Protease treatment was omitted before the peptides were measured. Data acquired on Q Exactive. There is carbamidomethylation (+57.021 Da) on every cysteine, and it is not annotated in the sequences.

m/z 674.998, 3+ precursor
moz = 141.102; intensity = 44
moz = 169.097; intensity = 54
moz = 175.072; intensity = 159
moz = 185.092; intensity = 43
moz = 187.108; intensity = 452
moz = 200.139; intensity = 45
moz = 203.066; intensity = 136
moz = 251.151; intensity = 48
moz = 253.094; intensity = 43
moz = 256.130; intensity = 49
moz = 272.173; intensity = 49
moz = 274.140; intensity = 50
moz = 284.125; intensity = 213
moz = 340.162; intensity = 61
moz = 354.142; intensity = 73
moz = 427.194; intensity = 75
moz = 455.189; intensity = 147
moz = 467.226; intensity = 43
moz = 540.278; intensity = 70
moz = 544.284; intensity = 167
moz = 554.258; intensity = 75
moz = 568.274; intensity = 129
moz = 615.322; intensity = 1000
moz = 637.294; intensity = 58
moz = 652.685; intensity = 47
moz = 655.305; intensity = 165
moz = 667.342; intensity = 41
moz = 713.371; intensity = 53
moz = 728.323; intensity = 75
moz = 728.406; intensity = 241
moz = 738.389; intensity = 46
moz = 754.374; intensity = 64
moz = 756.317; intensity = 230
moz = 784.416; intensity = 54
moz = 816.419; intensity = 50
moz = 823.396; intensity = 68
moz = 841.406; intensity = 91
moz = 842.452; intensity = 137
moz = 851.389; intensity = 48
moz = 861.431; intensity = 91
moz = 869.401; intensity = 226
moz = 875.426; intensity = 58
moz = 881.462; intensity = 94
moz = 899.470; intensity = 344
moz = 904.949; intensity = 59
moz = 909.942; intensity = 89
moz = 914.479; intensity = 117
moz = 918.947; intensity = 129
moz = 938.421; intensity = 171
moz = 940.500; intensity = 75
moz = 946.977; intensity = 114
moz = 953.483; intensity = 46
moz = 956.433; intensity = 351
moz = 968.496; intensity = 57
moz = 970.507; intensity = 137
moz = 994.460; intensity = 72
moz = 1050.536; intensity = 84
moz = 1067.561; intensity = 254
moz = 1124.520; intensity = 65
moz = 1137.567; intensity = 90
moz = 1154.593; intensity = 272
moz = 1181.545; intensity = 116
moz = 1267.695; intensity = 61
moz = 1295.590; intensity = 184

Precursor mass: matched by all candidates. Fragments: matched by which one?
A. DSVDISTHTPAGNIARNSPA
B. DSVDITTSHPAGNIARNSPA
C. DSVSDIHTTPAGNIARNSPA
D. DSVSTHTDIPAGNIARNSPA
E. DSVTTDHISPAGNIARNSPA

DSVTTDHISPAGNIARNSPA, option E.

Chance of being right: 99%
Peaks accounted for: 187.108 y2; 274.140 y3; 544.284 y5; 615.322 y6; 728.406 y7; 842.452 y8; 899.470 y9; 970.507 y10; 1067.561 y11; 1154.593 y12; 861.431 y17(2+); 203.066 b2; 756.317 b7; 869.401 b8; 956.433 b9; 1124.520 b11; 1181.545 b12; 1295.590 b13; 875.426 b17(2+); 918.947 b18(2+); 169.097 y2-H2O; 256.130 y3-H2O; 881.462 y9-H2O; 953.483 y10-NH3; 1050.536 y11-NH3; 1137.567 y12-NH3; 284.125 b3-H2O; 851.389 b8-H2O; 938.421 b9-H2O; 909.942 b18-H2O(2+); 175.072 a2; 728.323 a7; 841.406 a8; 185.092 SP internal; 251.151 HI internal; 253.094 DH internal; 340.162 PAGN internal; 354.142 TDH internal; 455.189 TTDH internal; 467.226 TDHI internal